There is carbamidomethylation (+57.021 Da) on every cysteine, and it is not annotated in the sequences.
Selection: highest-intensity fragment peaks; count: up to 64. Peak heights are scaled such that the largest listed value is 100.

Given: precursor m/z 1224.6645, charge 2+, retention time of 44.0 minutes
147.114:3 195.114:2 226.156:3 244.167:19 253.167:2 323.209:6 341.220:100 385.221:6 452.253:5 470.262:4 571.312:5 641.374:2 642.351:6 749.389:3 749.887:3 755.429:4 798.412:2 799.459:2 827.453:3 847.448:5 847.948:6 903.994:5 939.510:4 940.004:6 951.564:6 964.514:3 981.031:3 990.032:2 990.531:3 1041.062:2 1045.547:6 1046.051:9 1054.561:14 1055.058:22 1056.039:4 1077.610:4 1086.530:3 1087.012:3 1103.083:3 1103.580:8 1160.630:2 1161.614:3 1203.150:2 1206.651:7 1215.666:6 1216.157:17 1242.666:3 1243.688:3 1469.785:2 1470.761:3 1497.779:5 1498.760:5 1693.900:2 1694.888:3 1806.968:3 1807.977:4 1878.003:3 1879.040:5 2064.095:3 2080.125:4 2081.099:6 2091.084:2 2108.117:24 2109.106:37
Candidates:
* LRDKQWHLEGSFPVLATEPPK, confident, 99%
Elemental formula: C113H174N30O31
Theoretical neutral mass: 2447.2961 Da
Intensity explained: 87%
Protein: Beta-crystallin B1 (CRYBB1, P53674)
Residues: 232-252
Explained peaks:
147.114 3 y1
195.114 2 internal PP
226.156 3 y2-18
244.167 19 y2
253.167 2 b2-17
323.209 6 y3-18
341.220 100 y3
385.221 6 b3
452.253 5 y4-18
470.262 4 y4
571.312 5 y5
641.374 2 b5
642.351 6 y6
749.389 3 b12^2
749.887 3 b12^2+i
755.429 4 y7
798.412 2 ?
799.459 2 a6
827.453 3 b6
847.448 5 b14^2
847.948 6 b14^2+i
903.994 5 b15^2
939.510 4 b16^2
940.004 6 b16^2+i
951.564 6 y9
964.514 3 b7
981.031 3 b17-18^2
990.032 2 b17^2
990.531 3 b17^2+i
1041.062 2 ?
1045.547 6 b18-18^2
1046.051 9 b18-17^2
1054.561 14 b18^2
1055.058 22 b18^2+i
1056.039 4 ?
1077.610 4 b8
1086.530 3 ?
1087.012 3 ?
1103.083 3 b19^2
1103.580 8 ?
1160.630 2 ?
1161.614 3 ?
1203.150 2 ?
1206.651 7 b9
1215.666 6 prec-18^2
1216.157 17 prec-17^2
1242.666 3 y12
1243.688 3 ?
1469.785 2 ?
1470.761 3 ?
1497.779 5 b12
1498.760 5 ?
1693.900 2 b14
1694.888 3 ?
1806.968 3 b15
1807.977 4 y16
1878.003 3 b16
1879.040 5 ?
2064.095 3 y18
2080.125 4 ?
2081.099 6 ?
2091.084 2 b18-17
2108.117 24 b18
2109.106 37 b18+i

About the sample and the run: The analysed material came from Homo sapiens. The digest was prepared with trypsin. Fragmentation by HCD.